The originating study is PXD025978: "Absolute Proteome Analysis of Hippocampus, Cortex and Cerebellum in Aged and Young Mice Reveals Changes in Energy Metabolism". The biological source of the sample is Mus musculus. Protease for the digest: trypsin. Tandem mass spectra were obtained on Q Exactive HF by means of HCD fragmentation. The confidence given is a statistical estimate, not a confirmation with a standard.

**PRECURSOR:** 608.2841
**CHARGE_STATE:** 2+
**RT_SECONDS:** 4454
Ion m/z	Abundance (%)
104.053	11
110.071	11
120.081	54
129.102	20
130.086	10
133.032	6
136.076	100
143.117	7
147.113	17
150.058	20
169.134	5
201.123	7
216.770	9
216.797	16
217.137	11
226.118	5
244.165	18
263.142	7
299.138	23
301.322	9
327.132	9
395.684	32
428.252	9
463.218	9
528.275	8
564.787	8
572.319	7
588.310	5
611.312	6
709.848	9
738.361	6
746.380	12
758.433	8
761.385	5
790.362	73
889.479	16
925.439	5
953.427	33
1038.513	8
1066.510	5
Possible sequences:
1. RHFFSDYLM	high
Calculated mass: 1214.5543 Da; Cleavages seen: 3 of 8; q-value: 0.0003; From protein: Lymphocyte antigen 6H (Ly6h, Q9WUC3); Position in protein: 81-89
Marked peaks:
m/z 104.053: M immonium
m/z 110.071: H immonium
m/z 120.081: F immonium
m/z 136.076: Y immonium
m/z 150.058: y1
m/z 263.142: y2
m/z 395.684: b6^2
m/z 790.362: b6
m/z 953.427: b7
m/z 1038.513: a8
m/z 1066.510: b8